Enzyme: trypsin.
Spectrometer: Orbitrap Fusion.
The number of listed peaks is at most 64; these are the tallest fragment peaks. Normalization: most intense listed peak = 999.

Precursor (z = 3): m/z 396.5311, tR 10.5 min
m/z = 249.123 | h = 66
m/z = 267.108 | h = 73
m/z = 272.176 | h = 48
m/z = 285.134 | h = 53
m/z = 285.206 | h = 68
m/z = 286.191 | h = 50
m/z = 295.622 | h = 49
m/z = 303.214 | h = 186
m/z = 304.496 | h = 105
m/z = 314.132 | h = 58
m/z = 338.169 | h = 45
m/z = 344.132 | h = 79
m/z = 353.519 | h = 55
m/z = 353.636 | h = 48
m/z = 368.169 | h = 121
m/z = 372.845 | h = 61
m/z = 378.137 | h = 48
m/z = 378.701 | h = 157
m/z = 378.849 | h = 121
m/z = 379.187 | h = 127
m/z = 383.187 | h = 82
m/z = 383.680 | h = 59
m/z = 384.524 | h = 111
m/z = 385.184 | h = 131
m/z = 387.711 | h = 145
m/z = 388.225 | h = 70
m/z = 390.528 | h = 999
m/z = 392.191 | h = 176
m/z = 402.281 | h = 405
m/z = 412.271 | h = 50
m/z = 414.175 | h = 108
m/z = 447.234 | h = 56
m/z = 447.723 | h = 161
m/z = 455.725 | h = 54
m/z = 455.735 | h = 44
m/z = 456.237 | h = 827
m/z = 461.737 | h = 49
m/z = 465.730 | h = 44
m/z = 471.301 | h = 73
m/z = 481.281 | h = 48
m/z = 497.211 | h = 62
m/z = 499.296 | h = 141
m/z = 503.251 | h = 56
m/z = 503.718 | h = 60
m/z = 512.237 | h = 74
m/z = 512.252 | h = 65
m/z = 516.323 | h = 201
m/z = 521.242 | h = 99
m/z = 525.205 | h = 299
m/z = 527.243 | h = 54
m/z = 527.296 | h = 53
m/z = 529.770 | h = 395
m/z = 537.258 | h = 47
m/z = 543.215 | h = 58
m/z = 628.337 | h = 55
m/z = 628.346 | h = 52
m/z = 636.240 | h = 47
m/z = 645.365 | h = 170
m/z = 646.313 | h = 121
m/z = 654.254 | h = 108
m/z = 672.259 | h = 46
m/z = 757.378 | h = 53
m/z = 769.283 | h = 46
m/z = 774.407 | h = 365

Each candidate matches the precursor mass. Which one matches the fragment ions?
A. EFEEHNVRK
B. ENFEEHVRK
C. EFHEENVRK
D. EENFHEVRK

C. b and y ions with a match: 7 for A, 4 for B, 12 for C and 4 for D.

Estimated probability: 0.99
Peak labels:
m/z 390.528: prec-H2O^3
m/z 456.237: y7^2
m/z 402.281: y3
m/z 529.770: y8^2
m/z 774.407: y6
m/z 525.205: b4-H2O
m/z 516.323: y4
m/z 303.214: y2
m/z 645.365: y5
m/z 447.723: y7-NH3^2
m/z 378.701: y6-H2O^2
m/z 387.711: y6^2
m/z 499.296: y4-NH3
m/z 414.175: b3
m/z 654.254: b5-H2O
m/z 304.496: y7^3
m/z 521.242: b8^2
m/z 512.237: b8-H2O^2
m/z 267.108: int. HE
m/z 249.123: a2
m/z 543.215: b4
m/z 447.234: y7-H2O^2
m/z 628.337: y5-NH3
m/z 285.134: int. FH
m/z 757.378: y6-NH3
m/z 672.259: b5